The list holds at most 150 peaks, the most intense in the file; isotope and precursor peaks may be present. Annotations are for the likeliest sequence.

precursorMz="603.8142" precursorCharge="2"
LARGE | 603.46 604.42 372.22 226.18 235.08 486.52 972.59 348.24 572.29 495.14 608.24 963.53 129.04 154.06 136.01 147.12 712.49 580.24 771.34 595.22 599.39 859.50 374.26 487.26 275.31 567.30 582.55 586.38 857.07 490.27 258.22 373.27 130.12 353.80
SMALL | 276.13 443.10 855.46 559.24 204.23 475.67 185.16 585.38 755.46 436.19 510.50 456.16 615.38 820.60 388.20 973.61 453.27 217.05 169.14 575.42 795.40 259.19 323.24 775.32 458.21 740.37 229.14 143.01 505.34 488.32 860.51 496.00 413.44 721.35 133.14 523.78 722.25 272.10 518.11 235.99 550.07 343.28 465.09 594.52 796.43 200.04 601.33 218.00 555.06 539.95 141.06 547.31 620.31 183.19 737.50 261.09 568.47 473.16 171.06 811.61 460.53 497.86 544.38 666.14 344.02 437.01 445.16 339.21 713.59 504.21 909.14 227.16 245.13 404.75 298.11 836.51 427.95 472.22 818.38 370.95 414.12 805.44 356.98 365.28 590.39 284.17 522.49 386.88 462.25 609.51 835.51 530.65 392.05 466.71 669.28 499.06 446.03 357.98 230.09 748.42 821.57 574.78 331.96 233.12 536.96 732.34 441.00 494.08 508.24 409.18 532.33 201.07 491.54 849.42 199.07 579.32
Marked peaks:
ion	m/z
y1	147.12
y3	372.22
y5	599.39
y6	712.49
y7	859.50
y8	972.59
b2	235.08
b3	348.24
b4	495.14
b5	608.24
b6	721.35
b7	835.51
y1-H2O	129.04
y2-NH3	258.22
b2-H2O	217.05
b7-NH3	818.38
y3 isotope	373.27
b4 isotope	496.00
y6 isotope	713.59
y7 isotope	860.51
y8 isotope	973.61
Assignment: SM[Oxidation]IM[Oxidation]ILNPKQ
Reliability: confident
Alternative assignments: none
Modified residues: oxidation on M2 and oxidation on M4 | Monoisotopic mass: 1205.6148 Da | Error: -0.8 ppm | Matched intensity: 23% | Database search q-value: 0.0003 | Organism: Ruminiclostridium cellulolyticum | Precursor neutral mass: 1205.614 Da

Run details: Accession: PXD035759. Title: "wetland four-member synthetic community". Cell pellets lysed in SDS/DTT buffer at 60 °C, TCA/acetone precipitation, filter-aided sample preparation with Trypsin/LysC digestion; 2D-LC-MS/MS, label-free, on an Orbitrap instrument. Sample conditions: organism: Ruminiclostridium cellulolyticum + Desulfovibrio vulgaris + Methanospirillum hungatei + Methanosaeta concilii; strain: H10 + Hildenborough + JF-1 + GP6; material: cells (quad-culture cell pellet); medium: modified VM medium with 10 g/L cellulose. The digestion used trypsin. Instrument used: LTQ Orbitrap Elite. Fragmentation used: HCD. Fragment masses are of low resolution, good to about 0.5 m/z.